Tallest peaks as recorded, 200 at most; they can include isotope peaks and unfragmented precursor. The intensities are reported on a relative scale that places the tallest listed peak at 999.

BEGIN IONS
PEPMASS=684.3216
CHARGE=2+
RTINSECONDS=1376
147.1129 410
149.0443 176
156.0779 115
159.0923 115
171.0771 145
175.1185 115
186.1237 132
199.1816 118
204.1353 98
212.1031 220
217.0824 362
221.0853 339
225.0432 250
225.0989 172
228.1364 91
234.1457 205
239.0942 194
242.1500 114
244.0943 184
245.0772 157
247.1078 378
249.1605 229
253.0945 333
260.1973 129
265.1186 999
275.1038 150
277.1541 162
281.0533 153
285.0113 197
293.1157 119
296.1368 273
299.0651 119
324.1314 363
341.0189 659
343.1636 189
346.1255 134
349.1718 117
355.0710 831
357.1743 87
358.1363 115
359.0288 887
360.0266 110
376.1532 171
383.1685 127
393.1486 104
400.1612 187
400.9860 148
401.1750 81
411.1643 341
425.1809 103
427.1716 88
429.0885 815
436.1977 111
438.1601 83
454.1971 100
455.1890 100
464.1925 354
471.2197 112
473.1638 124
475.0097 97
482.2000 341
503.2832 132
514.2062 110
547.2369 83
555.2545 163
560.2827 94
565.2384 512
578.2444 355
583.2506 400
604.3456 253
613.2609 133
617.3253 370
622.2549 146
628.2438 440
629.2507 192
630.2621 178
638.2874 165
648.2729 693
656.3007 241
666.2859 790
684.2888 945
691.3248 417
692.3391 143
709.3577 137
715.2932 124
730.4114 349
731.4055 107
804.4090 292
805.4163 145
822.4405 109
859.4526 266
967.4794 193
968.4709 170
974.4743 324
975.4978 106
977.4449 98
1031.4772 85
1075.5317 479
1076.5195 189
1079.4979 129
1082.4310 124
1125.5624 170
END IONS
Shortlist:
- EYTDELNNEIK 99%
Calculated monoisotopic mass: 1366.6252 Da | Share of listed intensity explained: 16% | Bonds covered: 8 of 10 | Precursor neutral mass: 1366.629 Da
What each peak is: 147.11 = y1, 260.20 = y2, 265.12 = a2, 275.10 = b2-H2O, 293.12 = b2, 376.15 = b3-H2O, 503.28 = y4, 617.33 = y5, 730.41 = y6, 859.45 = y7, 974.47 = y8, 1075.53 = y9
Likely interfering peptide: DHFNNPNNEYLINDDSK [z=3] - 234.15 = y2, 253.09 = b2, 349.17 = y3, 400.16 = b3, 514.21 = b4, 578.24 = y5, 628.24 = b5, 691.32 = y6, 804.41 = y7, 967.48 = y8, 1082.43 = b9

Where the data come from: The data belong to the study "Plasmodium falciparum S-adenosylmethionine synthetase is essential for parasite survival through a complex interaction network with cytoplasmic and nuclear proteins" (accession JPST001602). Sample details: organism: Plasmodium falciparum; strain: NF54; extract: streptavidin pull-down of biotinylated proteins; method: nanoLC-MS/MS Orbitrap Exploris 480 DDA positive mode. Proteolysis was carried out with trypsin. The fragments were produced by HCD.